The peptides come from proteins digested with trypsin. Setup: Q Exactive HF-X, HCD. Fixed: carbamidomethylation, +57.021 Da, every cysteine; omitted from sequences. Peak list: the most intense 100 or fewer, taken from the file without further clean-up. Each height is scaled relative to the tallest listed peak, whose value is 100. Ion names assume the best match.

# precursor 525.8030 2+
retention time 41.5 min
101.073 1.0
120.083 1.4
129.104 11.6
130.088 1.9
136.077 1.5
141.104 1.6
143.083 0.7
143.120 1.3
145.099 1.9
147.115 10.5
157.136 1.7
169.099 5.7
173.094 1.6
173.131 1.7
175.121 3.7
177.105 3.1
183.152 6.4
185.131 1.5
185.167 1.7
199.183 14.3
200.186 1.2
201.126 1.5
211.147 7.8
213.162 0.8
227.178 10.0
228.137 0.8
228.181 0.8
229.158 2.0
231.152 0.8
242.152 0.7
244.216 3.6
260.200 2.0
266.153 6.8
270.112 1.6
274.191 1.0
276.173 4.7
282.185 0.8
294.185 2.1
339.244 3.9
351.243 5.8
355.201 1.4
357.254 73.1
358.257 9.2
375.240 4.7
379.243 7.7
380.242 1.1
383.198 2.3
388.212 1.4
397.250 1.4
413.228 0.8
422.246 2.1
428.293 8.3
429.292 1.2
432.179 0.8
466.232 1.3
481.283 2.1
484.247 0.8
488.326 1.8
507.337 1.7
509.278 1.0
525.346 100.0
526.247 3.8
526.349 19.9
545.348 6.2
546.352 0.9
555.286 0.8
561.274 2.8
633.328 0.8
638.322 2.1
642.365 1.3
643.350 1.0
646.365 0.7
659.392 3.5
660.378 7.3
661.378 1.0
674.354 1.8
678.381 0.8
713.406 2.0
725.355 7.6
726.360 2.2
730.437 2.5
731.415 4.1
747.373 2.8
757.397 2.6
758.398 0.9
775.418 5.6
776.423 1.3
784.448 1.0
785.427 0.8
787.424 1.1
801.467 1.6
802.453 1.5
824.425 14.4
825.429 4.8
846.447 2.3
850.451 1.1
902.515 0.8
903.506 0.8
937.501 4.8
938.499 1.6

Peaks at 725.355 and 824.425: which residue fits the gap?
Measured gap 99.070 versus residue mass 99.068: a match to valine (V).

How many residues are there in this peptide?
Its length is 10 residues.

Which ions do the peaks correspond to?
147.115	y1 +K
294.185	y2 +F
422.246	y4 +GA
638.322	y6 +SE
725.355	y7 +S
824.425	y8 +V
227.178	b2 +IL
129.104	y1-H2O
130.088	y1-NH3
276.173	y2-H2O
199.183	a2
120.083	immonium F
200.186	a2+i
228.181	b2+i
726.360	y7+i
825.429	y8+i

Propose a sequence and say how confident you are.
ILVSSEGAFK
Conf.: firm, 99%
Other possibilities: none close

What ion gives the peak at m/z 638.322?
m/z: 638.322 | Ion: y6 | Description: the last 6 residues (SEGAFK), charge 1+